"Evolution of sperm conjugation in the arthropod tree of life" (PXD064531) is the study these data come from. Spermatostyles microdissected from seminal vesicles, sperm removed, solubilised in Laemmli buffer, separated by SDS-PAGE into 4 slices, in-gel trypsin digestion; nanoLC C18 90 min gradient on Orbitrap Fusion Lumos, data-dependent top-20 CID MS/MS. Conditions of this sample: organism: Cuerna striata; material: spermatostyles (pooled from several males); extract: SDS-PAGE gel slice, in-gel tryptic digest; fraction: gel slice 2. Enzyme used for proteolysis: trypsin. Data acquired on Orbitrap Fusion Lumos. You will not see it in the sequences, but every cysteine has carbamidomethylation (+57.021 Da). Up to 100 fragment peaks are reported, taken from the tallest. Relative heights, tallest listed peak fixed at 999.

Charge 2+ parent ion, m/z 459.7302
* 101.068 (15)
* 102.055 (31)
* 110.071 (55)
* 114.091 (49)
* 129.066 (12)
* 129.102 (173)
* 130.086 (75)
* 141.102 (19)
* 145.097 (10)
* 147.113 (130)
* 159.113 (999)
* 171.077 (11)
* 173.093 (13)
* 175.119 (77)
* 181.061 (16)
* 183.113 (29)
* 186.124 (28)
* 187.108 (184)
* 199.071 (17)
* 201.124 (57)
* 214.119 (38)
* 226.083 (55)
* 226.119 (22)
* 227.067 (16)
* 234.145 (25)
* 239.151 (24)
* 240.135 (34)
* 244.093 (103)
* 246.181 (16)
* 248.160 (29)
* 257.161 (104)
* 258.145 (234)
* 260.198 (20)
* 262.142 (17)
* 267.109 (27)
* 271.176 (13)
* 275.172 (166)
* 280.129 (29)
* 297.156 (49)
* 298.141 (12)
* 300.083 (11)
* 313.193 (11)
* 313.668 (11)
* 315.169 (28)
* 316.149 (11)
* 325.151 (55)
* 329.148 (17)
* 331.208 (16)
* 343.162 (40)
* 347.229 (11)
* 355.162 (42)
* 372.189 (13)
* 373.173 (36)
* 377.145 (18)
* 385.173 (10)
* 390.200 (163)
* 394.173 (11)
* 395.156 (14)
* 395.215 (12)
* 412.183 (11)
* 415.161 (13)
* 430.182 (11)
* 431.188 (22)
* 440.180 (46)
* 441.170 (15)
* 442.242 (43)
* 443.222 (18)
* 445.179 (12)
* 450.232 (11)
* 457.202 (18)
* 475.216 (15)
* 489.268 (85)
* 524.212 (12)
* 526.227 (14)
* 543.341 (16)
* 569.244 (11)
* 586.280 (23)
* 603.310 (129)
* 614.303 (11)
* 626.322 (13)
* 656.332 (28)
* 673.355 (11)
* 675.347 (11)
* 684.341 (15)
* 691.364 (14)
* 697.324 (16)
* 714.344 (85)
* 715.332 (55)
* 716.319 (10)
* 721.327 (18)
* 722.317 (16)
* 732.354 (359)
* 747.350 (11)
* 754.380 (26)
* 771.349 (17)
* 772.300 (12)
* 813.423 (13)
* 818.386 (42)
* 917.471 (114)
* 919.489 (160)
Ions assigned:
159.113: a2
732.354: y6
258.145: y2-NH3
187.108: b2
129.102: y1-H2O
275.172: y2
390.200: y3
147.113: y1
603.310: y5
257.161: y2-H2O
244.093: int. EN
489.268: y4
714.344: y6-H2O
130.086: y1-NH3
325.151: int. VEN-H2O
715.332: y6-NH3
226.083: int. EN-H2O
343.162: int. VEN
214.119: int. NV
373.173: y3-NH3
102.055: immonium E
186.124: int. NV-CO
586.280: y5-NH3
457.202: int. NVDQ
329.148: int. NVD
372.189: y3-H2O
298.141: b3-H2O
316.149: b3
412.183: b4-H2O
Best match: SVENVDQK, 99%
Elemental formula: C37H63N11O16
Theoretical neutral mass: 917.4454 Da
Precursor error: +0.5 ppm
Explained intensity: 67%
Backbone bonds with an ion: 6 of 7
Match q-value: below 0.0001
Measured neutral mass: 917.446 Da